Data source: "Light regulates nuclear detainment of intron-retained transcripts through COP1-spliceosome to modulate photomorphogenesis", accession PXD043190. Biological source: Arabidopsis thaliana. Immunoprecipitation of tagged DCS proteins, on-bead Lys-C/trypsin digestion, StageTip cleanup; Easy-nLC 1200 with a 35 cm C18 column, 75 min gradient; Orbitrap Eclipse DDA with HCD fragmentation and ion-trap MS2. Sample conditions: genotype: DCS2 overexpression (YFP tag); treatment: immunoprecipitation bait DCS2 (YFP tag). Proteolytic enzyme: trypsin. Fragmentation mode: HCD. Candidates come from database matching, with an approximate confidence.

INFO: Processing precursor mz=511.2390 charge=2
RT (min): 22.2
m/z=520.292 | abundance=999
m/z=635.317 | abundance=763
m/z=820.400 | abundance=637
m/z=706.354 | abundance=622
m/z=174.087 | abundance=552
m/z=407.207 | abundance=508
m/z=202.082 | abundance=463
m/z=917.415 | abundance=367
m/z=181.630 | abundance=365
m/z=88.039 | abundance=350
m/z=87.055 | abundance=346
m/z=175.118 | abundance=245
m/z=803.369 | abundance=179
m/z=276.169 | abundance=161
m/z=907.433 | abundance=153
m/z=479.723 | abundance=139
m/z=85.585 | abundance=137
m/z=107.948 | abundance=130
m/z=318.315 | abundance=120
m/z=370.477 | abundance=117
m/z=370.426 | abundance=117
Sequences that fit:
* NSNADIMTR	0.99
Mods: none; Molecular formula: C39H68N14O16S; Calculated mass: 1020.4658 Da; Mass error: -2.3 ppm; Share of listed intensity explained: 80%; Cleavages seen: 8 of 8; Neutral mass: 1020.463 Da
Peaks accounted for: 87.055 [a1], 88.039 [D immonium], 174.087 [a2], 175.118 [y1], 202.082 [b2], 276.169 [y2], 407.207 [y3], 520.292 [y4], 635.317 [y5], 706.354 [y6], 803.369 [y7-NH3], 820.400 [y7], 907.433 [y8]